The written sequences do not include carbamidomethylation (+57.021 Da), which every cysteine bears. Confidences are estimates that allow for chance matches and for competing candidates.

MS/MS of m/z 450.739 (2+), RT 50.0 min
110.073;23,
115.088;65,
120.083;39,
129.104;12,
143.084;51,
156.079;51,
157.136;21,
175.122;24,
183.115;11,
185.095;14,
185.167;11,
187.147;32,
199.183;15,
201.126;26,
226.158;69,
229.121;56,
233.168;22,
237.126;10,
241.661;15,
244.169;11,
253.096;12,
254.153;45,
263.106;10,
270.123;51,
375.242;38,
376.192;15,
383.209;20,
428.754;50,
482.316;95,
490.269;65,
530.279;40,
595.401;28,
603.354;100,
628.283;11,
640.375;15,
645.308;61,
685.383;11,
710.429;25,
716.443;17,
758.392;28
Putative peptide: AALDFLNH [99%]
Formula: C41H61N11O12
Calculated monoisotopic mass: 899.4501 Da
Cleavages seen: 6 of 7
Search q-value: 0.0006
Stretches of unproven order: none
Labelled peaks: 110.073 imm. H, 115.088 a2, 120.083 imm. F, 143.084 b2, 156.079 y1, 253.096 y2-17, 270.123 y2, 376.192 internal LDF, 383.209 y3, 530.279 y4, 628.283 y5-17, 645.308 y5, 758.392 y6

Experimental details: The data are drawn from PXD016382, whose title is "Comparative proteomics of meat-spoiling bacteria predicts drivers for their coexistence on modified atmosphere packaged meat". Recorded for this sample: material: bacterial cells; medium: meat simulation medium; time: exponential growth phase. The peptides come from proteins digested with trypsin. Run on Q Exactive HF-X, fragmented with HCD.